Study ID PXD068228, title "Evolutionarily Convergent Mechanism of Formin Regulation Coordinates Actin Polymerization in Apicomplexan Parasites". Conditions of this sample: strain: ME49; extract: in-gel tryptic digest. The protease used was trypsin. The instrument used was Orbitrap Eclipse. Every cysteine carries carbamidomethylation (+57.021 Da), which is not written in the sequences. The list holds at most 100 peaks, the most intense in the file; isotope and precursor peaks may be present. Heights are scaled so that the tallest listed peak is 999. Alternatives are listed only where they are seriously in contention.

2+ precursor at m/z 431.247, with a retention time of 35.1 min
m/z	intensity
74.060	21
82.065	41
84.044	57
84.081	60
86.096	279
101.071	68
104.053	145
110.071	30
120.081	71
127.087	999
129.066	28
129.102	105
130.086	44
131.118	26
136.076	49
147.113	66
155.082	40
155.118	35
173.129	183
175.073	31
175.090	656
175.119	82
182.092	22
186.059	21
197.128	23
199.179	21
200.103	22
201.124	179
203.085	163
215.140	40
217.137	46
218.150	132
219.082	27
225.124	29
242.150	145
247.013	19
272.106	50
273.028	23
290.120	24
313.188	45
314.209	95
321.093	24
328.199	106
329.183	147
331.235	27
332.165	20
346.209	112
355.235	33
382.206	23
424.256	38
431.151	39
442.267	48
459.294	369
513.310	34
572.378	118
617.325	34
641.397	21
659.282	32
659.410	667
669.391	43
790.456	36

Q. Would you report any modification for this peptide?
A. No, nothing to report.

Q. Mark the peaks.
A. 147.113 y(1), 218.150 y(2), 346.209 y(3), 459.294 y(4), 572.378 y(5), 659.410 y(6), 790.456 y(7), 203.085 b(2), 290.120 b(3), 129.102 y(1)-H2O, 130.086 y(1)-NH3, 201.124 y(2)-NH3, 328.199 y(3)-H2O, 329.183 y(3)-NH3, 442.267 y(4)-NH3, 641.397 y(6)-H2O, 272.106 b(3)-H2O, 175.090 a(2), 200.103 int. QA, 219.082 int. MS, 242.150 int. LQ, 313.188 int. LQA, 314.209 int. SIL, 332.165 int. MSI, 355.235 int. ILQ, 84.044 imm Q-NH3, 84.081 imm K-NH3, 86.096 imm L/I, 101.071 imm Q, 104.053 imm M

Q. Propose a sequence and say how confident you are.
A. AMSILQAK (confidence 0.99)

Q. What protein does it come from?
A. Helicase associated domain (Ha2) protein (TGME49_318440, A0A125YMN8), residues 1857 to 1864.

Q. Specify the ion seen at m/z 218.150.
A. For m/z 218.150, the assignment is y(2): the last 2 residues (AK), charge 1+.

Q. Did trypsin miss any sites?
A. None.